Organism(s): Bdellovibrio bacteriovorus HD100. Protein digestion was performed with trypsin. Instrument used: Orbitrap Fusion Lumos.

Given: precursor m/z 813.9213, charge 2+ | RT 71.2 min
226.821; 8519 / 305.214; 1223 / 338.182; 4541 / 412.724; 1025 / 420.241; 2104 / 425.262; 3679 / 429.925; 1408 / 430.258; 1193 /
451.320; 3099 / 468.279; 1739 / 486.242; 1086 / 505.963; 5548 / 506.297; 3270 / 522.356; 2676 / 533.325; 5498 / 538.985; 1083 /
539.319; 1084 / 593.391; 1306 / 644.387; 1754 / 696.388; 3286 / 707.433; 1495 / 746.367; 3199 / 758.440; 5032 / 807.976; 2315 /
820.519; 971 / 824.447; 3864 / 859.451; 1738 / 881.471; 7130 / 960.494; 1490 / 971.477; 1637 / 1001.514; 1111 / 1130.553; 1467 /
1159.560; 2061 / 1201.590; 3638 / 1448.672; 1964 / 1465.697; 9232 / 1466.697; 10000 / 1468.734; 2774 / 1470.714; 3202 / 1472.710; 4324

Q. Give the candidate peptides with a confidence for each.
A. (tmtpro)-YYDLTLSEYR
Probability: 99%
Other possibilities: nothing close

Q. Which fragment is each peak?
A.
305.214,whole tag
338.182,y2
468.279,b1
746.367,b3
859.451,b4
881.471,y7
960.494,b5
1159.560,y9
Apparently also in the isolation window: (tmtpro)-DIYQM(ox)PGIAETVNFDHIR (3+, m/z 813.75): y3 425.262, b2 533.325, b3 696.388, b4 824.447, b5 971.477, y8 1001.514, y9 1130.553, y10 1201.590